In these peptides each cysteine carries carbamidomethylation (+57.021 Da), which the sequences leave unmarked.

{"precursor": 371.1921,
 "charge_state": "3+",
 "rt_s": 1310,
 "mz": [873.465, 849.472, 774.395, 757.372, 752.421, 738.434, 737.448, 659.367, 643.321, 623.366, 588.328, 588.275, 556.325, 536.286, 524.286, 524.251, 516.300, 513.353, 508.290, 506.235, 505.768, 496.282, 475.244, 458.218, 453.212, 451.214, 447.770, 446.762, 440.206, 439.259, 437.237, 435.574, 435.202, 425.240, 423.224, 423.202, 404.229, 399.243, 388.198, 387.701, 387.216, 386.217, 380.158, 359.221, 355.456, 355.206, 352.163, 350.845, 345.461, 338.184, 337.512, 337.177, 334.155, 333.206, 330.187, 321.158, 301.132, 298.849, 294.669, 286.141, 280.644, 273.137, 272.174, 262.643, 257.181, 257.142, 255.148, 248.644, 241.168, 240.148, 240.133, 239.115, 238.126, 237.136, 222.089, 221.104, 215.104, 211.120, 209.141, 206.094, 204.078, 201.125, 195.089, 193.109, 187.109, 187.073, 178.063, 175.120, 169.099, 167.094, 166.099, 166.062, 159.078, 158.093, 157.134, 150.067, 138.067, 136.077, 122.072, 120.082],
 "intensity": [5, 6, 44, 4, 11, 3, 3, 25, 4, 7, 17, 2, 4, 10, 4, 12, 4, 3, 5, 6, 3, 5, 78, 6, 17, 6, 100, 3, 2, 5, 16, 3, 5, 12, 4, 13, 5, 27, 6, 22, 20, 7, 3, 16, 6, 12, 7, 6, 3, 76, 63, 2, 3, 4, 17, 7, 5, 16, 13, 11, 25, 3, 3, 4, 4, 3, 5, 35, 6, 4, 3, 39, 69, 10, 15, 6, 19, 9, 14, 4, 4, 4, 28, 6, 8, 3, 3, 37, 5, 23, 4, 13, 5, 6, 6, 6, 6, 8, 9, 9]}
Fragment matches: 175.120 is y1; 475.244 is y3; 238.126 is y3++; 588.328 is y4; 294.669 is y4++; 659.367 is y5; 330.187 is y5++; 873.465 is y7; 437.237 is y7++; 505.768 is y8++; 337.512 is y8+++; 239.115 is b2; 338.184 is b3; 453.212 is b4; 524.251 is b5; 774.395 is b7; 387.701 is b7++; 158.093 is y1-NH3; 321.158 is y2-NH3; 458.218 is y3-NH3; 757.372 is y6-NH3; 221.104 is b2-H2O; 435.202 is b4-H2O; 506.235 is b5-H2O; 211.120 is a2; 159.078 is int. DA-CO; 187.073 is int. DA; 187.109 is int. VD-CO; 209.141 is int. HV-CO; 215.104 is int. VD; 237.136 is int. HV; 273.137 is int. HY-CO; 286.141 is int. VDA; 301.132 is int. HY; 352.163 is int. HVD; 423.202 is int. HVDA; 136.077 is imm(Y)
Peptide call: THVDALHYR
Confidence: confident
Chemical formula: C49H74N16O14 | Precursor mass error: -2.3 ppm | Intensity explained: 55% | Bonds covered: 8 of 8 | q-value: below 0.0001 | Organism: Trichoplusia ni | Neutral mass: 1110.554 Da | Residues whose order the peaks leave open: none

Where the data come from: In terms of species, the sample is from Trichoplusia ni. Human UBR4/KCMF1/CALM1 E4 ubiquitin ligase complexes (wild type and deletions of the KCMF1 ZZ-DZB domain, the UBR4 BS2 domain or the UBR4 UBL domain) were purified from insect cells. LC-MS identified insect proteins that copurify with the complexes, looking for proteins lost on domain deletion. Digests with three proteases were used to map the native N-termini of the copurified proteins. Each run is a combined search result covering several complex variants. The sample: strain: High Five cells; material: purified recombinant human UBR4/KCMF1/CALM1 complex with copurified insect proteins; extract: HisTrap affinity and size-exclusion purification. Digestion enzyme: trypsin. The mass spectrometer used was Orbitrap Exploris 480, with HCD as the fragmentation method.